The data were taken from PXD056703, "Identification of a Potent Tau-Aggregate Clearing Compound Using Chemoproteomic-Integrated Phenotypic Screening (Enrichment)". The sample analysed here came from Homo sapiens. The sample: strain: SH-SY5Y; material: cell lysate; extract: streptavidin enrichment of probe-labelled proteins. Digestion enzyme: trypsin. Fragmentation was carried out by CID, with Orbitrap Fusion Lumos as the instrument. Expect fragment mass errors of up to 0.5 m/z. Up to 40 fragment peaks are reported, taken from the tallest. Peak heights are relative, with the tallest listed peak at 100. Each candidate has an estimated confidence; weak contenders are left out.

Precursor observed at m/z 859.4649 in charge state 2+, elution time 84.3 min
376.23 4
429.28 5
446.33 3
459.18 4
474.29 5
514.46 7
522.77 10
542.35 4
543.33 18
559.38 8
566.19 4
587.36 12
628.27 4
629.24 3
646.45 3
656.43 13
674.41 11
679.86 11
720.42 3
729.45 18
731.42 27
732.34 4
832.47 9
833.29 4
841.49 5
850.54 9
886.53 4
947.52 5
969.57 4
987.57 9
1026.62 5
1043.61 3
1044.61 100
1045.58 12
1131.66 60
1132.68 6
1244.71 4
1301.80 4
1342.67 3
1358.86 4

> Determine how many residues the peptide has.
Residue count: 14.

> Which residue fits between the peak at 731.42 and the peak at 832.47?
The residue mass of threonine (T) is 101.05, which matches the gap of 101.05.

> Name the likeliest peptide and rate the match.
IFVGGLSPDTPEEK[TMT6plex] (99%)

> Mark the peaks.
mz,ion
376.23,y1+
446.33,a5+
474.29,b5+
522.77,y7++
559.38,a6+
587.36,b6+
646.45,a7+
656.43,b7-H2O+
674.41,b7+
679.86,y11++
720.42,y12-H2O++
729.45,y12++
731.42,y4+
732.34,y4+ 13C
832.47,y5+
833.29,y5+ 13C
850.54,p-H2O++
886.53,b9+
947.52,y6+
969.57,b10-H2O+
987.57,b10+
1026.62,y7-H2O+
1044.61,y7+
1045.58,y7+ 13C
1131.66,y8+
1132.68,y8+ 13C
1244.71,y9+
1301.80,y10+
1342.67,b13+
1358.86,y11+

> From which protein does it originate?
Heterogeneous nuclear ribonucleoprotein D0 (HNRNPD, Q14103), residues 184 to 197.

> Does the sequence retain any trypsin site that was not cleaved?
It has none.

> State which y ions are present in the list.
y1, y4, y5, y6, y7, y8, y9, y10, y11 and y12.

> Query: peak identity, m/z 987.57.
The peak at m/z 987.57 comes from b10+, that is, the first 10 residues (IFVGGLSPDT), charge 1+.